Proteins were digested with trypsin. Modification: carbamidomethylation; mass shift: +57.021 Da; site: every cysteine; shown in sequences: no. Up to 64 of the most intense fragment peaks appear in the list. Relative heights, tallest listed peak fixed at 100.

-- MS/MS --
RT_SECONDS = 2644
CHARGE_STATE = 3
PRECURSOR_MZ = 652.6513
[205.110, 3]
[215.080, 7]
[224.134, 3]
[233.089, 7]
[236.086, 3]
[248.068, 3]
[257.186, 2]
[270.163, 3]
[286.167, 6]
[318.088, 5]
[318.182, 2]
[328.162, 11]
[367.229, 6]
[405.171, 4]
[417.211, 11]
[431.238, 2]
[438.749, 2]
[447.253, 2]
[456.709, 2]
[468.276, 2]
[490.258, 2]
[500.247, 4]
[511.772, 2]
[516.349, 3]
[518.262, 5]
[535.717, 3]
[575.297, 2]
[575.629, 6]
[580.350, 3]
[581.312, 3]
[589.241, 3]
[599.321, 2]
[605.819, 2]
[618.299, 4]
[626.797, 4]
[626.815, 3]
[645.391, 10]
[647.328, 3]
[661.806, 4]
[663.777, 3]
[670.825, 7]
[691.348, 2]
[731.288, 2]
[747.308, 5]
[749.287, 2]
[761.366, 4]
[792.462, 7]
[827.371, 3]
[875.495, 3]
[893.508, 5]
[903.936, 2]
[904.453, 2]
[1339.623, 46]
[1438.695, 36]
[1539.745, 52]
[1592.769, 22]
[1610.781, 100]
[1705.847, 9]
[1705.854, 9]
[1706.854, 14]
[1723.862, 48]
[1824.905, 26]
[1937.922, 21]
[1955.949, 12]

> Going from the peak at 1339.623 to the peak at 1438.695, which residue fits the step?
Difference 99.072, in line with valine (V) (residue mass 99.068).

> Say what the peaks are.
516.349 -> y4; 645.391 -> y5; 792.462 -> y6; 893.508 -> y7; 447.253 -> y7^2+; 511.772 -> y8^2+; 626.815 -> y10^2+; 1339.623 -> y11; 1438.695 -> y12; 1539.745 -> y13; 1610.781 -> y14; 1723.862 -> y15; 1824.905 -> y16; 417.211 -> b4; 518.262 -> b5; 875.495 -> y7-18; 438.749 -> y7-17^2+; 618.299 -> y10-17^2+; 661.806 -> y11-17^2+; 761.366 -> y13-18^2+; 1592.769 -> y14-18; 1705.854 -> y15-18; 1706.854 -> y15-17; 903.936 -> y16-18^2+; 904.453 -> y16-17^2+; 215.080 -> b2-18; 328.162 -> b3-18; 500.247 -> b5-18; 599.321 -> b6-18; 318.182 -> a3; 1955.949 -> precursor; 318.088 -> int SDD; 405.171 -> int FEQ

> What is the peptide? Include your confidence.
- MTIATVSDDETFEQIKK | very strong, 99%

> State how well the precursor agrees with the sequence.
Compared with the calculated m/z (652.6592), the error amounts to -12.1 ppm.

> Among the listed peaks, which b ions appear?
b4 and b5.

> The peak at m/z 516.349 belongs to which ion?
The identity of the m/z 516.349 peak is y4: the last 4 residues (QIKK), charge 1+.

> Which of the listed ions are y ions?
y4, y5, y6, y7, y8, y10, y11, y12, y13, y14, y15 and y16.